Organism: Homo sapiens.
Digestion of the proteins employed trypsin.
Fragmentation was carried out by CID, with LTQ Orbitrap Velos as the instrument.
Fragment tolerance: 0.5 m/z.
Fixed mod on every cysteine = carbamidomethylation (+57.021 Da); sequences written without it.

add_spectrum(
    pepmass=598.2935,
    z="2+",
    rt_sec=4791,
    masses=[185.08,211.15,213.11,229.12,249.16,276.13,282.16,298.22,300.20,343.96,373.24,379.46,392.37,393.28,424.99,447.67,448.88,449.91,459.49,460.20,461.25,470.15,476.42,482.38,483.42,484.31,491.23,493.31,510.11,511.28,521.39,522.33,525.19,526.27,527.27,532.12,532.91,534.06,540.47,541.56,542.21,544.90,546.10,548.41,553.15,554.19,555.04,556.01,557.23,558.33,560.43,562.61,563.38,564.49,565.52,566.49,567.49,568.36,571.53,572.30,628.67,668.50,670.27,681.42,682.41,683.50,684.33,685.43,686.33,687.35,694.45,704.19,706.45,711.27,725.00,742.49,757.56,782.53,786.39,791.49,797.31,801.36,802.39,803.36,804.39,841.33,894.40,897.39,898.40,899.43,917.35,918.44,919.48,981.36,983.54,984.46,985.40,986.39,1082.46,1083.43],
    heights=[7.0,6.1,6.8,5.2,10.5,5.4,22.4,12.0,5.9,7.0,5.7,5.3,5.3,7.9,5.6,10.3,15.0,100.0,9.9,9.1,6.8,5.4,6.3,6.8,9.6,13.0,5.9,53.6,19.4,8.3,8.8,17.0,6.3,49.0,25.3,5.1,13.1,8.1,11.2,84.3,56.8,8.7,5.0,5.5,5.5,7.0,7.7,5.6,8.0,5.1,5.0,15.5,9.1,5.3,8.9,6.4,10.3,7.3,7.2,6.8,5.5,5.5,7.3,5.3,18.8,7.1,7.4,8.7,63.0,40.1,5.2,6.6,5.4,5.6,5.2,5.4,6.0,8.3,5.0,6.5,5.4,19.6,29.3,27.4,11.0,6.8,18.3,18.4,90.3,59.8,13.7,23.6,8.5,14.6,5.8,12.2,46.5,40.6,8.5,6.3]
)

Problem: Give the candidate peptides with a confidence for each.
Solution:
  LPSPDCPFPR(+10) (secure)

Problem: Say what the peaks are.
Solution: 185.08 y1; 211.15 b2; 282.16 y2; 298.22 b3; 449.91 y7 2+; 493.31 y8 2+; 510.11 b5; 511.28 b5 13C; 526.27 y4; 541.56 y9 2+; 670.27 b6; 686.33 y5; 801.36 y6; 898.40 y7; 899.43 y7 13C; 985.40 y8; 1082.46 y9; 1083.43 y9 13C

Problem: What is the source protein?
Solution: CCN family member 2 (CCN2, P29279), residues 143 to 152.